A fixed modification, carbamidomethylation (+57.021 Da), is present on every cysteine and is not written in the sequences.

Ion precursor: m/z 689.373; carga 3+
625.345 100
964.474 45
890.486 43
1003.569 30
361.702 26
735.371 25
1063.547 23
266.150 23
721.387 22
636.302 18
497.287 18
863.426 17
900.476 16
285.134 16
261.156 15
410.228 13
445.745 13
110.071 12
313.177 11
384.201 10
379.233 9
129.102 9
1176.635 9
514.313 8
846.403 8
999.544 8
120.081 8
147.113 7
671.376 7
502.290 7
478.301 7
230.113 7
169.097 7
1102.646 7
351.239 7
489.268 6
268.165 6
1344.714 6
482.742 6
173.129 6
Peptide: HFVLQPPAIVTQVM(ox)EVNK
Confidence in the match: near certain
Modified residues: oxidation on M14
Calculated mass: 2065.1030 Da
Matched intensity: 96%
Backbone bonds with an ion: 15 of 17
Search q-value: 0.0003
Observed mass: 2065.097 Da
Order not fixed by the main ion series: H1-F2, E15-V16
Marked peaks:
625.345 b5
964.474 y8
890.486 b8
1003.569 b9
361.702 b6++
735.371 y6
1063.547 y9
266.150 internal-PPA
721.387 y13++
636.302 y5
497.287 b4
863.426 y7
900.476 y8-CH4SO
285.134 b2
261.156 y2
410.228 b7++
445.745 b8++
110.071 H immonium
313.177 b5++
384.201 b3
379.233 internal-PPAI
129.102 y1-H2O
1176.635 y10
846.403 y7-NH3
999.544 y9-CH4SO
120.081 F immonium
147.113 y1
671.376 y6-CH4SO
502.290 b9++
478.301 internal-PPAIV
230.113 internal-TQ
169.097 internal-PA
1102.646 b10
489.268 y4
1344.714 y12
482.742 y8++

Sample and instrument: Sample from Rattus norvegicus. Experimental condition: material: decellularized polycaprolactone fiber reinforced biotube. Protein digestion was performed with trypsin. Peptides were fragmented with HCD and the spectra were recorded on Orbitrap Fusion.